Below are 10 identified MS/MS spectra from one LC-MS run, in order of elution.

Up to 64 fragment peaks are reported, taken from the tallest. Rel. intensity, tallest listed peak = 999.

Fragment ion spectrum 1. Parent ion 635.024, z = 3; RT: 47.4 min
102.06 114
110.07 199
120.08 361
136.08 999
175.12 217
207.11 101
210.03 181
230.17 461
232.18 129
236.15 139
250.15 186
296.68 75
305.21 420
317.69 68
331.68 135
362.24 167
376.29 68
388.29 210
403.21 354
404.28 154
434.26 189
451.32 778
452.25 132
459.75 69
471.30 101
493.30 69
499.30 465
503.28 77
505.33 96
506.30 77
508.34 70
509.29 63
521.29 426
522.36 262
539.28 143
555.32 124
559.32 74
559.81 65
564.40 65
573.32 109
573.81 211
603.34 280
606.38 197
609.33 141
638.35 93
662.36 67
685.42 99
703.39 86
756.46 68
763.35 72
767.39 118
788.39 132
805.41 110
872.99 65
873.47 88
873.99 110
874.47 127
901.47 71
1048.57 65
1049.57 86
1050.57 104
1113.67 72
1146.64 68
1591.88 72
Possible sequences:
1) (+304.21)-NRDDLVEAYAK(+304.21) isolated at M+1 (99%)
Mods: a TMTpro tag on the N-terminus and a TMTpro tag on K11
Ion assignments:
102.06	imm. E
136.08	imm. Y
305.21	cleaved tag
403.21	b4^2
451.32	y1
459.75	b5^2
505.33	y2-17
509.29	b6^2
522.36	y2
573.81	b7^2
609.33	b8^2
685.42	y3
756.46	y4
788.39	b4-17
805.41	b4
901.47	b5-17

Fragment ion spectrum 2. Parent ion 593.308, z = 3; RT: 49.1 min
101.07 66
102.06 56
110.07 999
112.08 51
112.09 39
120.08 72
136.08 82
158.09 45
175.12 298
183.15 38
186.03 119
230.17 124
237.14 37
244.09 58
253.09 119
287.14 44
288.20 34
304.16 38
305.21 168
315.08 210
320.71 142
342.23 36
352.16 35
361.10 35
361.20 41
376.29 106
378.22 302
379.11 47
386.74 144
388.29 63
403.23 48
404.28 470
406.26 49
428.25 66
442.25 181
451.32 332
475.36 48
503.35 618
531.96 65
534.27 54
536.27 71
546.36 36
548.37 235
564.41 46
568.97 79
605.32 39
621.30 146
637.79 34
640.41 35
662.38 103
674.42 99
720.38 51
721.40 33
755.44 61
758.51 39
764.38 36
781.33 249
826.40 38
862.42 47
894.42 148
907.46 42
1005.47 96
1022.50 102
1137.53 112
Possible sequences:
1) (+304.21)-VVHDQLC(+57.02)SMVER isolated at M+1 (99%)
Mods: a TMTpro tag on the N-terminus and carbamidomethylation on C7
Ion assignments:
101.07	imm. Q
102.06	imm. E
110.07	imm. H
112.09	imm. R-17
158.09	y1-17
175.12	y1
237.14	int VH
244.09	int DQ
253.09	int HD
287.14	y2-17
304.16	y2
305.21	cleaved tag
320.71	b3^2
352.16	int VHD
361.10	int C(+57.02)SM-18
376.29	a1
378.22	b4^2
379.11	int C(+57.02)SM
403.23	y3
404.28	b1
442.25	b5^2
475.36	a2
503.35	b2
534.27	y4
621.30	y5
637.79	y10^2
640.41	b3
755.44	b4
781.33	y6
894.42	y7

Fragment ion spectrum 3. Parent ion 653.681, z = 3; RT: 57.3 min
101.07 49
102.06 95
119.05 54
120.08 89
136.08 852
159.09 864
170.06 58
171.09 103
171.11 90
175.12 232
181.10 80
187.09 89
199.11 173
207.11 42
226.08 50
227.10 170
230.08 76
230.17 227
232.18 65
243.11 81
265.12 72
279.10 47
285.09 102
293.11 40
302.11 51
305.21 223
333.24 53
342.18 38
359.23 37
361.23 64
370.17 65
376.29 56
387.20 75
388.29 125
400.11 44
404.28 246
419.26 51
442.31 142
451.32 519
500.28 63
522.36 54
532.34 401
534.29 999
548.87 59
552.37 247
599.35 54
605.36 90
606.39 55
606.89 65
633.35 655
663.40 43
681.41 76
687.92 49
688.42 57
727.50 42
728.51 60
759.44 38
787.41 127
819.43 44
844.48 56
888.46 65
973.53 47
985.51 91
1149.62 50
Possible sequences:
1) (+304.21)-VQPTENPTGMVLPDR isolated at M+1 (95%)
Mods: a TMTpro tag on the N-terminus
Ion assignments:
101.07	imm. Q
102.06	imm. E
175.12	y1
305.21	cleaved tag
370.17	y3-17
376.29	a1
387.20	y3
404.28	b1
500.28	y4
532.34	b2
599.35	y5
787.41	y7
888.46	y8
973.53	b6
985.51	y9

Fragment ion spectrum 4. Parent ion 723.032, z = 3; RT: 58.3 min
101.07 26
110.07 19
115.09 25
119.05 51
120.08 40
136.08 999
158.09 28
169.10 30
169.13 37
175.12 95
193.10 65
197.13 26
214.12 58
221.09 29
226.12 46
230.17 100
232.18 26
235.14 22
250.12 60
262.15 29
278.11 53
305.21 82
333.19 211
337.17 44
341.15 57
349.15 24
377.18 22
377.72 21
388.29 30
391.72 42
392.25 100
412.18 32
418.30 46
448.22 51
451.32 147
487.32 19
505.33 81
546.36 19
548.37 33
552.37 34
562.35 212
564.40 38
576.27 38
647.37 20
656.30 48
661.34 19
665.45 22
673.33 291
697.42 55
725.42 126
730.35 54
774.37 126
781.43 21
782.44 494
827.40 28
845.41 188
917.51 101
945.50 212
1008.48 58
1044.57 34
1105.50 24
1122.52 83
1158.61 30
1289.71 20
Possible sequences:
1) (+304.21)-SLGYGYVNYATPQDASR isolated at M+1 (99%)
Mods: a TMTpro tag on the N-terminus
Ion assignments:
101.07	imm. Q
136.08	imm. Y
158.09	y1-17
175.12	y1
193.10	int GY-28
214.12	int VN
221.09	int GY
226.12	int PQ
250.12	int NY-28
262.15	y2
278.11	int NY
305.21	cleaved tag
333.19	y3
337.17	y6^2
341.15	int PQD
349.15	int NYA
377.18	int YVN
392.25	b1
412.18	int PQDA
448.22	y4
487.32	b2-18
505.33	b2
562.35	b3
576.27	y5
656.30	y6-17
673.33	y6
697.42	a4
725.42	b4
774.37	y7
782.44	b5
827.40	y8-18
845.41	y8
917.51	a6
945.50	b6
1008.48	y9
1044.57	b7
1105.50	y10-17
1122.52	y10
1158.61	b8

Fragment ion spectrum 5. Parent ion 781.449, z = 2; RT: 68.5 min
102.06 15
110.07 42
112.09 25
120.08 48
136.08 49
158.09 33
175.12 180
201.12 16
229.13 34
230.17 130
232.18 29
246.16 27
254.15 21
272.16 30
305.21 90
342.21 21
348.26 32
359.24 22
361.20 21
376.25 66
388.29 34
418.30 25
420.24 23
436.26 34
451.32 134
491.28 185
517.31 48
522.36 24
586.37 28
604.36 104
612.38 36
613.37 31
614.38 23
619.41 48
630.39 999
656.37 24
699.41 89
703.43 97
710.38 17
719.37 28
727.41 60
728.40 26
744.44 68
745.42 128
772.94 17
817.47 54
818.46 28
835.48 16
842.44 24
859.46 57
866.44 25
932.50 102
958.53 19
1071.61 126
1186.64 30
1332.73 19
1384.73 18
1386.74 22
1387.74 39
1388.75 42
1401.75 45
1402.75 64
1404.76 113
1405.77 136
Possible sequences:
1) (+304.21)-ADLVNN(+0.98)LGTIAR (95%)
Mods: a TMTpro tag on the N-terminus and deamidation on N6
Ion assignments:
112.09	imm. R-17
158.09	y1-17
175.12	y1
229.13	y2-17
246.16	y2
254.15	int LGT-18
272.16	int LGT
305.21	cleaved tag
342.21	y3-17
348.26	a1
359.24	y3
376.25	b1
491.28	b2
517.31	y5
604.36	b3
612.38	y6-18
613.37	y6-17
630.39	y6
703.43	b4
727.41	y7-18
728.40	y7-17
745.42	y7
772.94	precursor-17^2
817.47	b5
842.44	y8-17
859.46	y8
932.50	b6
958.53	y9
1071.61	y10
1186.64	y11

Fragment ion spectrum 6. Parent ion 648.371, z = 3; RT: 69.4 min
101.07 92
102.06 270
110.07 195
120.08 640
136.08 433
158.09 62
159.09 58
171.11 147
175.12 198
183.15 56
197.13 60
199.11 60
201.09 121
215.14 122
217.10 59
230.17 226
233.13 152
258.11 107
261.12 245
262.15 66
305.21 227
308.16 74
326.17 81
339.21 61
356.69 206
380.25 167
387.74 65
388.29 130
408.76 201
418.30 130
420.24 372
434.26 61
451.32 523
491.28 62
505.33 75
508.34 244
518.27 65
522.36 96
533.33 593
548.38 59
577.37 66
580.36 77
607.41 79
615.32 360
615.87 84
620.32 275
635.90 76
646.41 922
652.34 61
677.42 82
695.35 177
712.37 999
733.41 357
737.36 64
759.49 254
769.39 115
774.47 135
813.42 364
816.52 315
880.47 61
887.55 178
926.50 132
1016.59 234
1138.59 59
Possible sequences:
1) (+304.21)-DIILGAEITPPSQQR isolated at M+1 (99%)
Mods: a TMTpro tag on the N-terminus
Ion assignments:
101.07	imm. Q
102.06	imm. E
158.09	y1-17
171.11	int LG
175.12	y1
197.13	int IT-18
199.11	int TP
201.09	int AE
215.14	int IT
258.11	int GAE
305.21	cleaved tag
308.16	y5^2
356.69	y6^2
420.24	b1
505.33	a2
518.27	y4
533.33	b2
615.32	y5
646.41	b3
695.35	y6-17
712.37	y6
759.49	b4
813.42	y7
816.52	b5
887.55	b6
926.50	y8
1016.59	b7

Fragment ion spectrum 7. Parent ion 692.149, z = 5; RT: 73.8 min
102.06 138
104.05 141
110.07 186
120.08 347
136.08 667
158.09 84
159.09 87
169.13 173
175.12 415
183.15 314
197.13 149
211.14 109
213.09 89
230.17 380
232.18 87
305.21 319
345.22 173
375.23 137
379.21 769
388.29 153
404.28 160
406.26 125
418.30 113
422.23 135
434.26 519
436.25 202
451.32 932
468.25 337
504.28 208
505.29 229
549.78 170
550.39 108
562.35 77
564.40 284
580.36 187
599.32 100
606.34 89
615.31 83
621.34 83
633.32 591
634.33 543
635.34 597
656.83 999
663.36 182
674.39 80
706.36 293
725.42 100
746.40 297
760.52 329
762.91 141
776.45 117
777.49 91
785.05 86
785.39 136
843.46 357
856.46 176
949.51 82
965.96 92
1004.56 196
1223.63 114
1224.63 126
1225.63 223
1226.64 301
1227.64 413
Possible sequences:
1) (+304.21)-RLDMDYVDVLYC(+57.02)HRPDASTPIEETVR isolated at M+2 (98%)
Mods: a TMTpro tag on the N-terminus and carbamidomethylation on C12
Ion assignments:
102.06	imm. E
104.05	imm. M
110.07	imm. H
136.08	imm. Y
158.09	y1-17
175.12	y1
305.21	cleaved tag
345.22	b3^2
375.23	y3
422.23	y7^2
468.25	b5^2
504.28	y4
549.78	b6^2
599.32	b7^2
615.31	y5-18
633.32	y5
656.83	b8^2
706.36	b9^2
746.40	y6
762.91	b10^2
785.05	b16^3
785.39	b16^3 M+1
843.46	y7
965.96	y16^2

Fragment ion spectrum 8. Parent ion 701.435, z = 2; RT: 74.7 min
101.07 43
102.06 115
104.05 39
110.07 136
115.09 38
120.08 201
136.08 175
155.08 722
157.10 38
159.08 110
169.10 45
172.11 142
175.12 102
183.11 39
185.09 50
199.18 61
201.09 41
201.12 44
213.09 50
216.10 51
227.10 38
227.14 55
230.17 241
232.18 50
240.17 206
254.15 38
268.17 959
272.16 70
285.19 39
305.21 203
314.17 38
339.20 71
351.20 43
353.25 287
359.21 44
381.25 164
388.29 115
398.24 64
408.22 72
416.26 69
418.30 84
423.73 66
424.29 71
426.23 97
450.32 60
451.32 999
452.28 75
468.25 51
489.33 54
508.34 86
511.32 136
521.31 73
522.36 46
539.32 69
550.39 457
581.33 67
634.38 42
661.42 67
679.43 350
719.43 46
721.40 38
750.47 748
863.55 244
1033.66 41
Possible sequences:
1) TGLPGLIAEVK(+304.21) (99%)
Mods: a TMTpro tag on K11
Ion assignments:
102.06	imm. E
159.08	b2
254.15	b3-18
268.17	int GLP
272.16	b3
305.21	cleaved tag
314.17	int IAE
351.20	b4-18
381.25	int LPGL
398.24	a5
408.22	b5-18
426.23	b5
451.32	y1
452.28	int PGLIA
511.32	a6
521.31	b6-18
539.32	b6
550.39	y2
581.33	int PGLIAE
661.42	y3-18
679.43	y3
750.47	y4
863.55	y5
1033.66	y7

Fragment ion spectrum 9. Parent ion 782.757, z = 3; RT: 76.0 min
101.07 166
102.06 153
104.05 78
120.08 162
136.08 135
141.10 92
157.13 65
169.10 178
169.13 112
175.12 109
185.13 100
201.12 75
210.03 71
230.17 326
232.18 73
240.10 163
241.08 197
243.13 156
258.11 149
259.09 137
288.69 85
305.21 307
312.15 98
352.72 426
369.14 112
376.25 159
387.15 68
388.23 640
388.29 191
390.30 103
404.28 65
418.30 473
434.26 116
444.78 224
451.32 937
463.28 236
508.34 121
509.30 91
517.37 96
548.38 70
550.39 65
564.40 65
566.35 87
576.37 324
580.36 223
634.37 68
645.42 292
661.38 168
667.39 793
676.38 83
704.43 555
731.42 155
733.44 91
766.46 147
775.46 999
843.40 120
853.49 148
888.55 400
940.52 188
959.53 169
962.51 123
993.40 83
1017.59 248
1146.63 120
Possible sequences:
1) (+304.21)-ASIQALEEQMSSVSEK(+304.21) isolated at M+1 (99%)
Mods: a TMTpro tag on the N-terminus and a TMTpro tag on K16
Ion assignments:
101.07	imm. Q
102.06	imm. E
104.05	imm. M
157.13	int AL-28
185.13	int AL
201.12	int SI
240.10	int EQ-18
241.08	int EE-18
243.13	int LE
258.11	int EQ
259.09	int EE
305.21	cleaved tag
369.14	int EEQ-18
376.25	b1
387.15	int EEQ
451.32	y1
463.28	b2
548.38	a3
576.37	b3
580.36	y2
667.39	y3
704.43	b4
766.46	y4
775.46	b5
853.49	y5
888.55	b6
940.52	y6
1017.59	b7
1146.63	b8

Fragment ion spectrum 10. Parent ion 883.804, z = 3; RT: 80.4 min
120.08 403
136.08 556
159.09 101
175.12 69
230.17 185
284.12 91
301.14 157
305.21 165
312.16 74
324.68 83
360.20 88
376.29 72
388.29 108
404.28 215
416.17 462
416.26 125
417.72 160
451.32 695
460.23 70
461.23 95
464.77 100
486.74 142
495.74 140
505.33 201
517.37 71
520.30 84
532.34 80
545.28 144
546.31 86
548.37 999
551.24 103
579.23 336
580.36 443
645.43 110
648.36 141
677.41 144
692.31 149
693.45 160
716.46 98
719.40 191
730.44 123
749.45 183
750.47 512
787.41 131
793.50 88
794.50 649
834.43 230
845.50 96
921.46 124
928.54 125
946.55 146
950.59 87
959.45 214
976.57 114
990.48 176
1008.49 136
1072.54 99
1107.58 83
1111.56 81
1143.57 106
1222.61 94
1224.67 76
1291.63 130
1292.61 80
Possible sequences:
1) (+304.21)-SQQADSSVDSFLESLGLEK(+304.21) isolated at M+1 (99%)
Mods: a TMTpro tag on the N-terminus and a TMTpro tag on K19
Ion assignments:
120.08	imm. F
305.21	cleaved tag
451.32	y1
520.30	b2
580.36	y2
648.36	b3
693.45	y3
719.40	b4
750.47	y4
834.43	b5
921.46	b6
950.59	y6
990.48	b7-18
1008.49	b7

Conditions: The sample is from Arabidopsis thaliana. The sample: material: seedlings; medium: MS solid medium. Protease for the digest: trypsin. The instrument was Q Exactive HF, and the fragmentation method was HCD.